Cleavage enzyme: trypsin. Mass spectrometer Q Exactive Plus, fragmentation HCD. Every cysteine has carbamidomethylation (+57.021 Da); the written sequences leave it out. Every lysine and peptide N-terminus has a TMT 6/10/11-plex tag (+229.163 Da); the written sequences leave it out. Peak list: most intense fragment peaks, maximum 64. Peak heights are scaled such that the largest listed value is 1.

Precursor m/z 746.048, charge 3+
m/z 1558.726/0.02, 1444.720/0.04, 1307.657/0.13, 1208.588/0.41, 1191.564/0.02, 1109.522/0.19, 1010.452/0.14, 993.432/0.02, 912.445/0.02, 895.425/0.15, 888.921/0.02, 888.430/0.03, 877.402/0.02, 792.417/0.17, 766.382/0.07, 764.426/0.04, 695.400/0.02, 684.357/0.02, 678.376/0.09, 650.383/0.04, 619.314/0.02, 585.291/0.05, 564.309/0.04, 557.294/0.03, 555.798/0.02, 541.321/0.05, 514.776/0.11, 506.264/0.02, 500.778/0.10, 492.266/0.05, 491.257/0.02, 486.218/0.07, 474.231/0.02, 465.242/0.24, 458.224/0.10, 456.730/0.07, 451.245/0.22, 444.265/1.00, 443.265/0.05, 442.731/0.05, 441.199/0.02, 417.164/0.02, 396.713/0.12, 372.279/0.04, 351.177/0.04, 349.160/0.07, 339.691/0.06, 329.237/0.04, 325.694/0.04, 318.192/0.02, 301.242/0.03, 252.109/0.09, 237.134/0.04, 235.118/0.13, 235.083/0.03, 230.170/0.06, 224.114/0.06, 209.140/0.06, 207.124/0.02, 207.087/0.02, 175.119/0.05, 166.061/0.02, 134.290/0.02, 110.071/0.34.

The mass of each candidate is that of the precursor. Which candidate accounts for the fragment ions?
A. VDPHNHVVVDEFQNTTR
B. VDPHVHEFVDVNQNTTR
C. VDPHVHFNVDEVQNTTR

VDPHNHVVVDEFQNTTR, choice A. b and y ions matched: 20 for A, 9 for B and 8 for C.

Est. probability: 0.99
Labelled peaks: 110.07 [immonium H], 175.12 [y1], 207.12 [int. PH-CO], 209.14 [int. HV-CO], 224.11 [int. HN-CO], 230.17 [intact tag], 235.12 [int. PH], 237.13 [int. HV], 252.11 [int. HN], 301.24 [a1], 329.24 [b1], 339.69 [b4²⁺], 349.16 [int. PHN], 351.18 [int. NHV], 396.71 [b5²⁺], 444.27 [b2], 456.73 [b6-NH3²⁺], 465.24 [b6²⁺], 474.23 [y4-NH3], 486.22 [int. PHNH], 491.26 [y4], 506.26 [b7-NH3²⁺], 514.78 [b7²⁺], 541.32 [b3], 555.80 [b8-NH3²⁺], 564.31 [b8²⁺], 585.29 [int. PHNHV], 619.31 [y5], 650.38 [a4], 678.38 [b4], 684.36 [int. PHNHVV], 764.43 [a5], 766.38 [y6], 792.42 [b5], 888.43 [y15-NH3²⁺], 895.43 [y7], 912.45 [b6-NH3], 993.43 [y8-NH3], 1010.45 [y8], 1109.52 [y9], 1191.56 [y10-NH3], 1208.59 [y10], 1307.66 [y11], 1444.72 [y12]